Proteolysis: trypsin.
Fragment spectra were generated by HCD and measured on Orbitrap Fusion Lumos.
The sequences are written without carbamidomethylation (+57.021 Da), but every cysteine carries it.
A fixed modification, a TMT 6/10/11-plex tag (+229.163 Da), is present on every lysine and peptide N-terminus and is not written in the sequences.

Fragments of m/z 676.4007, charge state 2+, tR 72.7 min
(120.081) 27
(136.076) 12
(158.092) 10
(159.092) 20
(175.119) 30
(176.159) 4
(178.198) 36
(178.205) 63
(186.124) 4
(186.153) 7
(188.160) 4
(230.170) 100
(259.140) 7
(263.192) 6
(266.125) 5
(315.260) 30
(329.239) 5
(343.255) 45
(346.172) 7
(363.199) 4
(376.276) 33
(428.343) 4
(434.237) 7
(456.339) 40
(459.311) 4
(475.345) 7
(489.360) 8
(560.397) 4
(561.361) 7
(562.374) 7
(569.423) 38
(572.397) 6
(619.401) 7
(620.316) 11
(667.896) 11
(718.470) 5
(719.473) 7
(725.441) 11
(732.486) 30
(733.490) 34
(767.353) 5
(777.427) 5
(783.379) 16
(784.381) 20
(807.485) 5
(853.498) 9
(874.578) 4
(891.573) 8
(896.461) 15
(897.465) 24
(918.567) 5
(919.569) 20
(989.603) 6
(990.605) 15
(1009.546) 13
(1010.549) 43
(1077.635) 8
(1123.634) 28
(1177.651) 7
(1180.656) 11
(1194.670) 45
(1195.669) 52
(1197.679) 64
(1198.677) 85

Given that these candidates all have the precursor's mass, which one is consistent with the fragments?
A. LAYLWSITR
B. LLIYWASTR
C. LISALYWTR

LLIYWASTR, labeled B. Matched ions (b and y): 3 for A, 13 for B and 5 for C.

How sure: confident, 99%
Peak labels:
m/z 230.170: whole tag
m/z 343.255: b1
m/z 456.339: b2
m/z 569.423: b3
m/z 175.119: y1
m/z 315.260: a1
m/z 732.486: b4
m/z 159.092: immonium W
m/z 783.379: y6
m/z 896.461: y7
m/z 1009.546: y8
m/z 136.076: immonium Y
m/z 620.316: y5
m/z 158.092: y1-NH3
m/z 434.237: y4
m/z 346.172: y3-NH3
m/z 259.140: y2-NH3
m/z 989.603: b6
m/z 918.567: b5
m/z 363.199: y3
m/z 428.343: a2